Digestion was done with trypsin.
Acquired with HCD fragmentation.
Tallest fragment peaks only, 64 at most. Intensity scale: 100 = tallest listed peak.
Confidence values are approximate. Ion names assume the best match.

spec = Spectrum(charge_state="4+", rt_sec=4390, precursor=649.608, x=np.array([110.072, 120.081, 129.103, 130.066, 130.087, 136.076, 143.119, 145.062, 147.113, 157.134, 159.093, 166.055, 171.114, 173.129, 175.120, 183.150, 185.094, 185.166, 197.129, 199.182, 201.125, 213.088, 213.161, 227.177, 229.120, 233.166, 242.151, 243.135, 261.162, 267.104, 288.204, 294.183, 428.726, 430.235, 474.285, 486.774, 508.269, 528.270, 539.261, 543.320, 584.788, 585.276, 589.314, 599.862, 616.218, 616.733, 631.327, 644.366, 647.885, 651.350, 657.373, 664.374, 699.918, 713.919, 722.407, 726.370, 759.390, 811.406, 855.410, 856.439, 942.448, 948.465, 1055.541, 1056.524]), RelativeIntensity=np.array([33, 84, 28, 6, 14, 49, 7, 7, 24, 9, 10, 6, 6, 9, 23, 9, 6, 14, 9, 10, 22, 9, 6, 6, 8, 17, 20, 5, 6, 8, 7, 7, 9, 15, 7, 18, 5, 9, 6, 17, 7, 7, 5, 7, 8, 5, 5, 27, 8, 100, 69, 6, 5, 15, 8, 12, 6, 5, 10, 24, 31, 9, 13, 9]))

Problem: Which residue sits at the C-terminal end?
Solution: K, that is, lysine.

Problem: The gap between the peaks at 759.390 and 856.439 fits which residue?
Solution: gap=97.049; residue=proline (P); residue mass=97.053

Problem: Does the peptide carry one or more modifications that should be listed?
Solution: No, none.

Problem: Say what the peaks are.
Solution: {"147.113": "y1 +K", "644.366": "y6", "759.390": "y7 +D", "856.439": "y8 +P", "428.726": "y8(2+)", "1056.524": "y10 +EA", "508.269": "b4", "722.407": "b6 +TI", "430.235": "b7(2+) +H", "486.774": "b8(2+) +L", "543.320": "b9(2+) +L", "599.862": "b10(2+) +L", "657.373": "b11(2+) +D", "713.919": "b12(2+) +L", "651.350": "b17(3+)", "129.103": "y1-H2O", "130.087": "y1-NH3", "130.066": "y2-NH3(2+)", "173.129": "SL-CO internal", "185.094": "PD-CO internal", "199.182": "LL-CO internal", "201.125": "SL internal", "213.088": "PD internal", "227.177": "LL internal", "229.120": "LD internal", "243.135": "LE internal", "110.072": "Imm-H"}

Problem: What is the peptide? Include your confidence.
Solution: RVHDTIHLLLDLLEAPDPASLEK
Estimated probability: 99%